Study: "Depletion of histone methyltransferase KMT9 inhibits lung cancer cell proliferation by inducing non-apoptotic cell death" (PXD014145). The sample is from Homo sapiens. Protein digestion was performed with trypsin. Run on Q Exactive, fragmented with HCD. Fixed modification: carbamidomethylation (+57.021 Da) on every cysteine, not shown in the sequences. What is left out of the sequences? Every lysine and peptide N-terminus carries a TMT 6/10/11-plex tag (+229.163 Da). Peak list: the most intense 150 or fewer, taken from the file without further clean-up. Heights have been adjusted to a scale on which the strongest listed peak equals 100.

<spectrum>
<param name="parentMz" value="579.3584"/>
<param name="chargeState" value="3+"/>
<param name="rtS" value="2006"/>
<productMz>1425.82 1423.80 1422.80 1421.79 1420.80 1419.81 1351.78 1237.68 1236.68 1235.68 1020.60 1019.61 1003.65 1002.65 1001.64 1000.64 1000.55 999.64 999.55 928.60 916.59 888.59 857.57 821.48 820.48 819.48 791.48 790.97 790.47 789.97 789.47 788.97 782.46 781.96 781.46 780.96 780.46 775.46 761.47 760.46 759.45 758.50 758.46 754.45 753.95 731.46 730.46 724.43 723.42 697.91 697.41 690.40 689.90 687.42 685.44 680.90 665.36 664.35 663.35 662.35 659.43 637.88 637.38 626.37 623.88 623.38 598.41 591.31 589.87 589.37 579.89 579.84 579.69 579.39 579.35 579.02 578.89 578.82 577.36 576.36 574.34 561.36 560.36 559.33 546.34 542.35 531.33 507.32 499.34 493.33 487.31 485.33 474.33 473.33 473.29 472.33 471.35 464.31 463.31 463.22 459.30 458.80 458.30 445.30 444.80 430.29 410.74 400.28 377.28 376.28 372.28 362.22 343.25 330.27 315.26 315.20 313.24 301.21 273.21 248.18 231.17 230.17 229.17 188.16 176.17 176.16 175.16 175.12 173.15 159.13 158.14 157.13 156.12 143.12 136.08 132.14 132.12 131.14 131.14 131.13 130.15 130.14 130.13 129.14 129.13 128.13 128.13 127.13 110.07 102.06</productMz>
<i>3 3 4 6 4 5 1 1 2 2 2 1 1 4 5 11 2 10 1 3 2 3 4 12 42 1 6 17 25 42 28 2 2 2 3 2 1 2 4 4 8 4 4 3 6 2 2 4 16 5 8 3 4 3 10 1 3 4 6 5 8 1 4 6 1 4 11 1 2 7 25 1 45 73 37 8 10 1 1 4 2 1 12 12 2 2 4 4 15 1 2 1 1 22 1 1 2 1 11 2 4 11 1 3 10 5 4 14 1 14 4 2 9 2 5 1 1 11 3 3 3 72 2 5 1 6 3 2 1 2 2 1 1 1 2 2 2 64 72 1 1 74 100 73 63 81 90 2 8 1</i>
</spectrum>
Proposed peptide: LSEKPPYSK [0.99]
Modifications: only the fixed ones; Chemical formula: C72[13C]12H137N14[15N]3O21; Error: +2.6 ppm; Intensity explained: 58%; Protein match: Pleckstrin homology-like domain family B member 2 (PHLDB2, Q86SQ0); Protein positions: 142-150; Order not shown by the fragments: none
Peak assignments: 102.06 imm(E), 127.13 reporter ion, 128.13 reporter ion, 128.13 reporter ion, 129.13 reporter ion, 129.14 reporter ion, 130.13 reporter ion, 130.14 reporter ion, 130.15 reporter ion, 131.13 reporter ion, 131.14 reporter ion, 131.14 reporter ion, 132.14 reporter ion iso1, 136.08 imm(Y), 230.17 tag ion, 231.17 tag ion iso1, 315.26 a1, 343.25 b1, 362.22 y4^2, 376.28 y1, 377.28 y1 iso1, 410.74 y5^2, 430.29 b2, 458.80 b4^2, 459.30 b4^2 iso1, 463.31 y2, 464.31 y2 iso1, 507.32 b5^2, 531.33 a3, 559.33 b3, 574.34 int SEK, 589.37 y6^2, 589.87 y6^2 iso1, 626.37 y3, 637.38 b7^2, 637.88 b7^2 iso1, 680.90 b8^2, 697.41 y8^2, 697.91 y8^2 iso1, 723.42 y4, 724.43 y4 iso1, 820.48 y5, 821.48 y5 iso1, 888.59 a4, 916.59 b4